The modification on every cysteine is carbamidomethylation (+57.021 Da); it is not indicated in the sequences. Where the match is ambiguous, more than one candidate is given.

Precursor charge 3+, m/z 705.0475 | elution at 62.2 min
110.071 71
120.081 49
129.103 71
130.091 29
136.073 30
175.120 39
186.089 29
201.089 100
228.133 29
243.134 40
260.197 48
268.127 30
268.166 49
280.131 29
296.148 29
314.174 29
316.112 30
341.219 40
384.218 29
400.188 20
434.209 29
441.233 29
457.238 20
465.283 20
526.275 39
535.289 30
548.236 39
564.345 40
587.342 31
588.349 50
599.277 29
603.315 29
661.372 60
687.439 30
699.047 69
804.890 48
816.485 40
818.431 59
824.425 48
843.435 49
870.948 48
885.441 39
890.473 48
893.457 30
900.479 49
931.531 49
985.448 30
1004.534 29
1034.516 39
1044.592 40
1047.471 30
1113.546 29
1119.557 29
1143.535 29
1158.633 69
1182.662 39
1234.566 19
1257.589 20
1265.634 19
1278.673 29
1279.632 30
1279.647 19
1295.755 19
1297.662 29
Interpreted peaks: [(110.071, "imm. H"), (120.081, "imm. F"), (129.103, "y1-H2O"), (201.089, "b2"), (260.197, "y2"), (314.174, "b3"), (341.219, "int(NII)"), (526.275, "b9-H2O^2"), (687.439, "y6"), (699.047, "precursor-H2O^3"), (804.890, "b14-H2O^2"), (816.485, "y7"), (818.431, "b7"), (870.948, "b15^2"), (900.479, "y15^2"), (1044.592, "y9"), (1158.633, "y10"), (1278.673, "y11-NH3"), (1279.647, "b11-H2O"), (1297.662, "b11")]
Interpretation: EAIKTFQHNLDEVTNIIK
Match confidence: confident, 99%
PTMs: none; Theoretical neutral mass: 2112.1215 Da; Precursor mass error: -0.4 ppm; Measured neutral mass: 2112.121 Da; Order taken from the database: E1-A2, K4-Q7, L10-D11, V13-N15, I17-K18

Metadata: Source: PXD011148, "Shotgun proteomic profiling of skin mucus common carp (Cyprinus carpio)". The sample derives from Cyprinus carpio. Recorded for this sample: material: skin mucus; treatment: non-exposed control; group: non-exposed control. The sample was digested using trypsin. MS used: TripleTOF 5600.